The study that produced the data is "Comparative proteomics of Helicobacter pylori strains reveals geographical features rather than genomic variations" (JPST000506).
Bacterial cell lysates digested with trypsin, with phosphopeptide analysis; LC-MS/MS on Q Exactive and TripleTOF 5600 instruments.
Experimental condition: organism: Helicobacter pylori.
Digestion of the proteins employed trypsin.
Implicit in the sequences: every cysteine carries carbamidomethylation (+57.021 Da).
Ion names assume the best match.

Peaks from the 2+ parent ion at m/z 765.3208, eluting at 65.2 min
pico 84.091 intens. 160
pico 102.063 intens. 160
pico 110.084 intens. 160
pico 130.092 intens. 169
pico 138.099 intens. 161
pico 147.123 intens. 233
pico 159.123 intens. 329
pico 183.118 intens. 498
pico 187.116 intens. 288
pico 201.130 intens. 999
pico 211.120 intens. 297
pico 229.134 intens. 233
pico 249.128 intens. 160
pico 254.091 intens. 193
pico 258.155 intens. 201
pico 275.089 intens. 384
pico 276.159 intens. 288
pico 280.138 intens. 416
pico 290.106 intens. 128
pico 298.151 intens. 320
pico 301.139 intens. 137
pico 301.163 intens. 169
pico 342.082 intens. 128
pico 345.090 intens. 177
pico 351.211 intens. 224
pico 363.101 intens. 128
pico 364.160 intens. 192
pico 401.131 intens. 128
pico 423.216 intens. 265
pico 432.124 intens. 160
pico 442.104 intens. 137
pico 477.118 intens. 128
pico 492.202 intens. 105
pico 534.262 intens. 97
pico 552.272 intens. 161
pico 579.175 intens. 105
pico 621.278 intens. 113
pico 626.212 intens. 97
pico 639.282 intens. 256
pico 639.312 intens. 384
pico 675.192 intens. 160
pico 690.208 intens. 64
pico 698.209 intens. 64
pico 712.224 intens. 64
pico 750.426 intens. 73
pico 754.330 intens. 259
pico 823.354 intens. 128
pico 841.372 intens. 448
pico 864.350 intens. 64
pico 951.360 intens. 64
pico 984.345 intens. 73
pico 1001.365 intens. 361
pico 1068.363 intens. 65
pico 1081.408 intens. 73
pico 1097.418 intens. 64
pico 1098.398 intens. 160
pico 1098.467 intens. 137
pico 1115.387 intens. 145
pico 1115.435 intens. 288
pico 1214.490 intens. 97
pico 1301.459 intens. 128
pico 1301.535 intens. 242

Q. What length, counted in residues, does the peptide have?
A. Its length is 13 residues.

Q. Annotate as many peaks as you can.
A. 276.159 y2, 345.090 internal-CSD-18, 363.101 internal-CSD, 423.216 y3, 492.202 y8-18^2, 534.262 y4-18, 552.272 y4, 621.278 y5-18, 639.312 y5, 754.330 y6, 823.354 y7-18, 841.372 y7, 984.345 y8-17, 1097.418 y9-18, 1098.398 y9-17, 1115.435 y9, 1214.490 y10, 1301.535 y11

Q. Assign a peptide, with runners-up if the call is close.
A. EVSVNCSDSEFEK - almost certain

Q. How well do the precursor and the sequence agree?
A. The mass error is -5.3 ppm, as the calculated m/z is 765.3249.

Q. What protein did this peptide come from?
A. Anthranilate synthase component 1 (trpE, A0A7K1P0J8, Helicobacter pylori), residues 222 to 234.